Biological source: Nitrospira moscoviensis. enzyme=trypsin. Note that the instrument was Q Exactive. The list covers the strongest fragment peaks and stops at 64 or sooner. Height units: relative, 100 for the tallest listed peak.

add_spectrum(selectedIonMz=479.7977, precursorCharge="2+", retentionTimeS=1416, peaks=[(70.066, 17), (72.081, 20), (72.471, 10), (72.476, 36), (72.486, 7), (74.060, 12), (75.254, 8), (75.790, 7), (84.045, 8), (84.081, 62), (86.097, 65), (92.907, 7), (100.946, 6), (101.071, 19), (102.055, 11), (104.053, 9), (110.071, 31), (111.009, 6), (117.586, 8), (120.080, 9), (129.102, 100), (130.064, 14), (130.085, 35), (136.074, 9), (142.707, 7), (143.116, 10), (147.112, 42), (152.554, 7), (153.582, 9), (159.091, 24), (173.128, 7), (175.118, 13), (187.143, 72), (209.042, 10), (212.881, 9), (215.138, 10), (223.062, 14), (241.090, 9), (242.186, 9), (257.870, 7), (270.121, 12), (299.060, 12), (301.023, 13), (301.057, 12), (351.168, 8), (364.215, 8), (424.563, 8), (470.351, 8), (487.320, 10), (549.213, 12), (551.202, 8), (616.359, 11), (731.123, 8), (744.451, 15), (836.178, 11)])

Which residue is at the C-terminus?
That is lysine (K).

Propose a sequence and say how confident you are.
TLKELNLK (confident)

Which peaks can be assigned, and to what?
74.060 a1 | 84.045 immonium E-H2O | 84.081 immonium K-NH3 | 86.097 immonium L/I | 102.055 immonium E | 129.102 y1-H2O | 130.085 y1-NH3 | 147.112 y1 | 187.143 a2 | 215.138 b2 | 242.186 y2-H2O | 364.215 y6-NH3²⁺ | 487.320 y4 | 616.359 y5 | 744.451 y6

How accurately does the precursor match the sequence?
-5.2 ppm, based on a calculated m/z of 479.8002.

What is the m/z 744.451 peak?
It is y6 at m/z 744.451: the last 6 residues (KELNLK), charge 1+.

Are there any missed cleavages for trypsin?
Number missed: 1, directly after K3.

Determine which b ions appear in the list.
b2.